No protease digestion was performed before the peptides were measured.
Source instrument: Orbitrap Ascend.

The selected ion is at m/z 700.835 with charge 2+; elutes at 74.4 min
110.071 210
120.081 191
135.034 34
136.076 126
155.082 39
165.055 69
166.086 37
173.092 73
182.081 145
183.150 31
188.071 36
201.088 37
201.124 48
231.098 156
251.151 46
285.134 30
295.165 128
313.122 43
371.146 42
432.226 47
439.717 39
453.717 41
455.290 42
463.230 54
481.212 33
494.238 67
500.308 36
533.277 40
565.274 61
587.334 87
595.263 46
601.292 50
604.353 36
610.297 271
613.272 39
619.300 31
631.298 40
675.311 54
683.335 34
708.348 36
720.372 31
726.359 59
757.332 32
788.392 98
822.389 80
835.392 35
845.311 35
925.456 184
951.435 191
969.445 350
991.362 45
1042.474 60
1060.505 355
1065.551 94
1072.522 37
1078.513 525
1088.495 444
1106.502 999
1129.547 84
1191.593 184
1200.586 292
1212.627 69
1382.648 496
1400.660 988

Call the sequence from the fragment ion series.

The neutral mass is 1399.655 Da for the 2+ precursor at m/z 700.835.

Series: y; read from: C-terminus; start: water plus a proton (19.018):
y1 182.081: +163.063 = Y
y2 295.165: +113.084 = L/I
y3 432.226: +137.061 = H
y5 675.311: +243.085 = a gap that could be D + Q, or E + N, or G + W
y6 788.392: +113.081 = L/I
y7 925.456: +137.064 = H
y8 1072.522: +147.066 = F
y9 1129.547: +57.025 = G
y10 1200.586: +71.039 = A
Delta (MH+ - last y): 200.08 = a gap that could be A + E, or C + P

With a proton (1.007) as the starting point, the b ladder from the N-terminus reads:
b2 201.088: +200.081 = a gap that could be A + E, or C + P
b? 613.272: +412.184 = an unassigned stretch
b? 726.359: +113.087 = L/I
b? 969.445: +243.086 = a gap that could be D + Q, or E + N, or G + W
b? 1106.502: +137.057 = H
Delta mass, final b ion to full peptide (MH+ minus water): 276.15 = a gap that could be L/I + Y

Result: [200.081 Da]AGFHL[243.086 Da]HLY, incomplete where a mass is shown. Leu and Ile weigh the same, so both are written L.

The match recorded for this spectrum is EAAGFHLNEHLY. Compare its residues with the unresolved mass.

- EA: calculated 200.080, observed 200.081
- NE: calculated 243.086, observed 243.086
Whole peptide: calculated 1399.652 Da, measured 1399.655.

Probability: 99%
Annotated peaks:
mz,ion
110.071,immonium H
120.081,immonium F
136.076,immonium Y
173.092,a2
182.081,y1
201.088,b2
251.151,int HL
285.134,int FH
295.165,y2
432.226,y3
463.230,y7^2
494.238,int HLNE
565.274,y9^2
595.263,b6-H2O
601.292,b11-H2O^2
610.297,b11^2
613.272,b6
675.311,y5
708.348,b7-H2O
726.359,b7
788.392,y6
822.389,b8-H2O
925.456,y7
951.435,b9-H2O
969.445,b9
1072.522,y8
1078.513,a10
1088.495,b10-H2O
1106.502,b10
1129.547,y9
1200.586,y10
1400.660,precursor